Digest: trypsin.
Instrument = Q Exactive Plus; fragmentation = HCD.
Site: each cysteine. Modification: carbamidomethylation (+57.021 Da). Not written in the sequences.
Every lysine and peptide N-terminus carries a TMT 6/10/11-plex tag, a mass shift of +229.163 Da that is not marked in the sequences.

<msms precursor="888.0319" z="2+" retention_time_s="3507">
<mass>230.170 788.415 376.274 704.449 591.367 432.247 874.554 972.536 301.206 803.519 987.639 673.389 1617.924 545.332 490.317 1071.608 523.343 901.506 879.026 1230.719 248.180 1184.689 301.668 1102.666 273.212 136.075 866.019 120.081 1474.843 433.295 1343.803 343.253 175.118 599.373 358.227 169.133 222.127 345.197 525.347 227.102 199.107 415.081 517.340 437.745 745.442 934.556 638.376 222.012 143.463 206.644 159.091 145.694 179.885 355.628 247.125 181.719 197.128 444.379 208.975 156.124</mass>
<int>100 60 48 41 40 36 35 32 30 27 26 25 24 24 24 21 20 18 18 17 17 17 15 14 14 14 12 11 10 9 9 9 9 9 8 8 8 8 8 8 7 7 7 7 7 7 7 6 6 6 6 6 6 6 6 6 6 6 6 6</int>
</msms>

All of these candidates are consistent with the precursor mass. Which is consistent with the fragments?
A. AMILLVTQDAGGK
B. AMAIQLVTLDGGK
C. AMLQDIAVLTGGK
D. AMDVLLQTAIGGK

The answer is C, AMLQDIAVLTGGK.

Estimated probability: 99%
Identified fragments: 230.170: intact tag, 273.212: a1, 301.206: b1, 376.274: y1, 432.247: b2, 433.295: y2, 490.317: y3, 517.340: a3, 545.332: b3, 591.367: y4, 673.389: b4, 704.449: y5, 788.415: b5, 803.519: y6, 874.554: y7, 879.026: p-H2O++, 901.506: b6, 972.536: b7, 987.639: y8, 1071.608: b8, 1102.666: y9, 1184.689: b9, 1230.719: y10, 1343.803: y11, 1474.843: y12